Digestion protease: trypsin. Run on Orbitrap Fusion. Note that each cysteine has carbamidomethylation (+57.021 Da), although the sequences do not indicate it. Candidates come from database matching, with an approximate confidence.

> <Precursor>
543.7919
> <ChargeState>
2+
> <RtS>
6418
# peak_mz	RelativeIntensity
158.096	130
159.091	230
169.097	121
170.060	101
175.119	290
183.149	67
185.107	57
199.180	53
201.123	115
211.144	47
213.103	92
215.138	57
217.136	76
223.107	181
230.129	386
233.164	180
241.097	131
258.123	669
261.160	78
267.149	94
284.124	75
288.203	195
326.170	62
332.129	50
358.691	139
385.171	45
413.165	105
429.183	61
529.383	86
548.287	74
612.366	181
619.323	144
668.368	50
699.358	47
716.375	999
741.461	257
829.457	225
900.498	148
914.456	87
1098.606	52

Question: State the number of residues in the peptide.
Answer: 9 residues.

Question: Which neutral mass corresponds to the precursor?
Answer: 1085.569 Da, i.e. (m/z − 1.00728) × 2.

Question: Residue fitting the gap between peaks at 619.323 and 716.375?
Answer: A residue mass of 97.053, that of proline (P), matches the observed gap of 97.052.

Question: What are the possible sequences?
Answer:
* WALPAMELR [0.99]

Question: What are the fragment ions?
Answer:
mz,ion
175.119,y1 +R
288.203,y2 +L
548.287,y4 +ME
619.323,y5 +A
716.375,y6 +P
358.691,y6++
829.457,y7 +L
900.498,y8 +A
258.123,b2 +WA
230.129,a2
169.097,int. PA
183.149,int. LP-CO
211.144,int. LP
332.129,int. AME
429.183,int. PAME
159.091,Imm-W